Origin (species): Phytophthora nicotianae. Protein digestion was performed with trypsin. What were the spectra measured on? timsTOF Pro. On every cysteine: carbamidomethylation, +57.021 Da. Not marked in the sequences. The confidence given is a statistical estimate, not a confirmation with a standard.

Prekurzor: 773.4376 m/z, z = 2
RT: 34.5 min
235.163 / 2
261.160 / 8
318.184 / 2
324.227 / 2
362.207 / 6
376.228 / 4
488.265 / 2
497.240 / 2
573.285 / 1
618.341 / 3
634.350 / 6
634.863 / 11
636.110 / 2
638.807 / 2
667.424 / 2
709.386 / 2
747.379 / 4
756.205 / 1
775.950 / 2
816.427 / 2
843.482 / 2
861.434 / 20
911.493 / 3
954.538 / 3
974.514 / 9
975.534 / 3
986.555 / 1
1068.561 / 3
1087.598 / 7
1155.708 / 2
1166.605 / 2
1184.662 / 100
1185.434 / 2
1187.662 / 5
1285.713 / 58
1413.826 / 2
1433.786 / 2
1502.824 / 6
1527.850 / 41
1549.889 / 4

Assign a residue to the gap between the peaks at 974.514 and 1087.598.
A gap of 113.084 fits leucine or isoleucine (L/I), residue mass 113.084.

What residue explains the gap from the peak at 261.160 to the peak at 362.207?
That is a gap of 101.047, so it matches threonine (T) (residue mass 101.048).

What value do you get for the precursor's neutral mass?
The expression (m/z − 1.00728) × 2 evaluates to 1544.861 Da.

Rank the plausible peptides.
IFTPLLNEIETQK
ID confidence: 0.99

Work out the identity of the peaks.
1184.662 is y10; 1285.713 is y11; 861.434 is y7; 974.514 is y8; 261.160 is b2; 1087.598 is y9; 362.207 is b3; 634.350 is y11-H2O++; 747.379 is y6; 911.493 is b8-NH3; 618.341 is y5; 324.227 is PLL internal; 667.424 is b6-H2O

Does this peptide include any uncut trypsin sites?
None.